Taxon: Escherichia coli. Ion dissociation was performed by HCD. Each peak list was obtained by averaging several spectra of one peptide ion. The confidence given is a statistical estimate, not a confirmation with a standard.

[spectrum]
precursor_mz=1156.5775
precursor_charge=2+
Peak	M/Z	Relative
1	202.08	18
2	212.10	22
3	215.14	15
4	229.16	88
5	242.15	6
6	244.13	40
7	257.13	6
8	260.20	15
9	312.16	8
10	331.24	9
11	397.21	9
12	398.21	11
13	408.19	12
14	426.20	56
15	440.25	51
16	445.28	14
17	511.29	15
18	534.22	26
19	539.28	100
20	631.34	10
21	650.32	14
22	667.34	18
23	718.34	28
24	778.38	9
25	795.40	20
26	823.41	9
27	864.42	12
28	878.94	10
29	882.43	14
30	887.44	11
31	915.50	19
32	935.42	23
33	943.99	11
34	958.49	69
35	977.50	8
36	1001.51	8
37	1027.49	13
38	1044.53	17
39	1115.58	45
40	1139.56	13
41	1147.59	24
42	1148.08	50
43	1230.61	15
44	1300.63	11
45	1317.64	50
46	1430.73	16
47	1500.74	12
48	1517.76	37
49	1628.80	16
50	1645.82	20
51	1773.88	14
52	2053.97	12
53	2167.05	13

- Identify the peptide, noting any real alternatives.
  1. Q[-17.0265]ISNLQQSISDAEQRGENALK (99%)

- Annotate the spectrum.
  internal-SN (202.08); internal-LQ (242.15); internal-QQ (257.13); y2 (260.20); b3 (312.16); y3 (331.24); a4 (398.21); b4-H2O (408.19); b4 (426.20); y4 (445.28); a5 (511.29); b5 (539.28); y6 (631.34); b6-NH3 (650.32); b6 (667.34); b7-NH3 (778.38); b7 (795.40); y15 2+ (823.41); b8-H2O (864.42); y16-NH3 2+ (878.94); b8 (882.43); y16 2+ (887.44); y8 (915.50); y17 2+ (943.99); b9-H2O (977.50); y10 (1115.58); precursor-NH3 2+ (1148.08); y11 (1230.61); y12-NH3 (1300.63); y12 (1317.64); y13 (1430.73); y14-NH3 (1500.74); y14 (1517.76); y15-NH3 (1628.80); y15 (1645.82); y16 (1773.88)

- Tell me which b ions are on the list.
  b3, b4, b5, b6, b7 and b8.

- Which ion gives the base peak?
  m/z 539.28 corresponds to b5, i.e. the first 5 residues (QISNL), charge 1+.

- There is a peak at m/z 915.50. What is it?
  The peak at m/z 915.50 is the ion y8, which here means the last 8 residues (QRGENALK), charge 1+.

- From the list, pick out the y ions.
  y2, y3, y4, y6, y8, y10, y11, y12, y13, y14, y15, y16 and y17.